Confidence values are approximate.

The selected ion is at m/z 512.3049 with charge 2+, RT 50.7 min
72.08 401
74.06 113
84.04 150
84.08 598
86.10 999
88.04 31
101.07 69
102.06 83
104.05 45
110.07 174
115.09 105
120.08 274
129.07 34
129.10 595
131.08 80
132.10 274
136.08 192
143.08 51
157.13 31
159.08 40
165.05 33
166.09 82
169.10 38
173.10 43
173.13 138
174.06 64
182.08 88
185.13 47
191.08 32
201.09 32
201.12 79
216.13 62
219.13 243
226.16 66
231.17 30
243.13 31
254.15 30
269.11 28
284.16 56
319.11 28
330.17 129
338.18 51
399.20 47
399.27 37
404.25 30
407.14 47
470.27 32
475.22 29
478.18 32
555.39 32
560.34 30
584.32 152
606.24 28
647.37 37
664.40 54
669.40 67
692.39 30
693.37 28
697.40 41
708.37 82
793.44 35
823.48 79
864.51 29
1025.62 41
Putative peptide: TVHMPKVVL
P(correct): 0.95
Other contenders: none in contention
Modified residues: none
Formula: C47H82N12O11S
Monoisotopic mass: 1022.5947 Da
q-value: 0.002
Order taken from the database: T1-V2, P5-V7
Peak assignments: Imm-L/I 86.10; Imm-K-NH3 84.08; Imm-V 72.08; y1 132.10; Imm-H 110.07; a2 173.13; a1 74.06; b2 201.12; y7 823.48; y6-NH3 669.40; b3 338.18; Imm-M 104.05; b7 793.44; y5 555.39; y2 231.17

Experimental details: The study's record names Homo sapiens and Human immunodeficiency virus 1. Sample details: strain: CD4.221-C*12:02; material: B lymphoblastoid cells; treatment: HIV-1 NL4-3 PolV472A infection; genotype: virus Pol V472A mutant; time: 3 days post infection; extract: HLA class I peptides (W6/32 immunoprecipitation); fraction: even fraction pool. Protease digestion: not performed. Analysis was carried out on Q Exactive HF.